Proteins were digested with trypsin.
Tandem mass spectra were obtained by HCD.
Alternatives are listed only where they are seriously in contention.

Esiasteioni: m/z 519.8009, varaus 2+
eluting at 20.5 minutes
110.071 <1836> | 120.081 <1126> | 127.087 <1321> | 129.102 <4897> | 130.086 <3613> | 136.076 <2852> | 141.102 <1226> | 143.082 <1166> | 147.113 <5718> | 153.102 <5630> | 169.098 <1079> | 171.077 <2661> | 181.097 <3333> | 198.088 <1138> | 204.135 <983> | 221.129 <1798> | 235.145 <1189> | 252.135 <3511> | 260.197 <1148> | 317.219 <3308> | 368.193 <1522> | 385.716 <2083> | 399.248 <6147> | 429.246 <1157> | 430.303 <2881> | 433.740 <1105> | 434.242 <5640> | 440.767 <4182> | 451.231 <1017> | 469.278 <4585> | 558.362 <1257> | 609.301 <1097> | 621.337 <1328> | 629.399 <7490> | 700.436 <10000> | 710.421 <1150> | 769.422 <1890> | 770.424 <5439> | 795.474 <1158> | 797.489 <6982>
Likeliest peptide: TGT[Dehydrated]PAAQIGLK - 0.70 or T[Dehydrated]GTPAAQIGLK - 0.20
The fragments leave the site open.
Neutral mass: 1037.587 Da
Marked peaks, assuming the first: 147.11 (y1), 260.20 (y2), 317.22 (y3), 430.30 (y4), 558.36 (y5), 629.40 (y6), 700.44 (y7), 797.49 (y8), 399.25 (y8^2), 440.77 (y9^2), 469.28 (y10^2), 609.30 (b7), 129.10 (y1-H2O), 130.09 (y1-NH3), 141.10 (int(PA-CO)), 143.08 (int(AA)), 153.10 (int(T[Dehydrated]P-CO)), 169.10 (int(PA)), 181.10 (int(T[Dehydrated]P)), 252.14 (int(T[Dehydrated]PA)), 368.19 (int(PAAQ))